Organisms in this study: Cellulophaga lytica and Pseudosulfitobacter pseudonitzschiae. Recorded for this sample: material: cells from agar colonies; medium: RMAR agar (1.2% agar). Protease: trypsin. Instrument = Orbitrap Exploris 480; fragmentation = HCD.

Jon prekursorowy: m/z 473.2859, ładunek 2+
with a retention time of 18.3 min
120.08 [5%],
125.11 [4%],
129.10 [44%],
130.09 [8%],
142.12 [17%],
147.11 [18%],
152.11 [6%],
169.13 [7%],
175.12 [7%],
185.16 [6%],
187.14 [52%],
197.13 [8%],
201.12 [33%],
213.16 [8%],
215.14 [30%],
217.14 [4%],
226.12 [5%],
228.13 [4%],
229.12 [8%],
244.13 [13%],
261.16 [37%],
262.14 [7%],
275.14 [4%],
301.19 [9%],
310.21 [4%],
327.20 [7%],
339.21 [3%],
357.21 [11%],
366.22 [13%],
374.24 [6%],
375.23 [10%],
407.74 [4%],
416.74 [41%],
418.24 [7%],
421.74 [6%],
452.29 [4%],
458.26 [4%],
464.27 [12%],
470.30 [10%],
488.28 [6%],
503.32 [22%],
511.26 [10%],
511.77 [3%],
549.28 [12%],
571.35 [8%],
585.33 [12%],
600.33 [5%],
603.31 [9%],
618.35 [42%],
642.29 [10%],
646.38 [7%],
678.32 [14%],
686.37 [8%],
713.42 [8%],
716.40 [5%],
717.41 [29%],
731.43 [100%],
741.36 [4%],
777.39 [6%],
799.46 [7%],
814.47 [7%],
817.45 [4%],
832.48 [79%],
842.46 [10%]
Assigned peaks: 731.43 [y6]; 832.48 [y7]; 187.14 [a2]; 129.10 [y1-H2O]; 618.35 [y5]; 416.74 [y7 2+]; 201.12 [int. LD-CO]; 215.14 [b2]; 503.32 [y4]; 147.11 [y1]; 366.22 [y6 2+]; 244.13 [y2-H2O]; 357.21 [y3-H2O]; 470.30 [int. LDKL]; 375.23 [y3]; 713.42 [y6-H2O]; 229.12 [int. LD]; 130.09 [y1-NH3]; 571.35 [b5]; 197.13 [b2-H2O]; 262.14 [y2]; 814.47 [y7-H2O]; 799.46 [b7]; 600.33 [y5-H2O]; 458.26 [int. TLDK]; 310.21 [b3-H2O]; 407.74 [y7-H2O 2+]
Peptide call: LTLDKLDK (confident, 99%)
PTMs: none | Matched intensity: 65% | From protein: Protein RecA (recA, F0RHY0) | Species: Cellulophaga lytica | Neutral mass: 944.557 Da